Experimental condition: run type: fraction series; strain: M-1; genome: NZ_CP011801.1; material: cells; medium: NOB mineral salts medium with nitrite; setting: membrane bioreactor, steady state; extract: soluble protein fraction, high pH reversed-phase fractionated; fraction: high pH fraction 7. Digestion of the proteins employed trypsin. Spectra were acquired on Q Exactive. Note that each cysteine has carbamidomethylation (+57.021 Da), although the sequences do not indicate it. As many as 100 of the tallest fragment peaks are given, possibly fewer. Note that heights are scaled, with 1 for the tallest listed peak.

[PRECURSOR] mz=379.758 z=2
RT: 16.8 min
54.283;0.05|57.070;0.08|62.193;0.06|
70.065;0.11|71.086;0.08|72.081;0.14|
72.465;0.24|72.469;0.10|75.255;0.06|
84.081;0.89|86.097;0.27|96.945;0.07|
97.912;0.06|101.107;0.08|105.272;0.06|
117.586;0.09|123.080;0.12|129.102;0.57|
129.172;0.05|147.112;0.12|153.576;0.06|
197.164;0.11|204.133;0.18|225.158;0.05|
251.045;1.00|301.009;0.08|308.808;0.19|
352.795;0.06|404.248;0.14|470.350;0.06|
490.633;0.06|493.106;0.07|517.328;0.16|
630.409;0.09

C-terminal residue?
Lysine, written K.

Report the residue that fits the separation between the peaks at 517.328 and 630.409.
The two peaks differ by 113.081; this matches leucine or isoleucine (L/I), residue mass 113.084.

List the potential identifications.
* KLISIGK (99%)

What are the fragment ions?
  147.112 y1
  204.133 y2
  404.248 y4
  517.328 y5
  630.409 y6
  129.102 y1-18
  225.158 b2-17
  101.107 a1
  84.081 immonium K-17
  86.097 immonium L/I

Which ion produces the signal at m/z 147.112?
mz=147.112; ion=y1; description=the last residue (K), charge 1+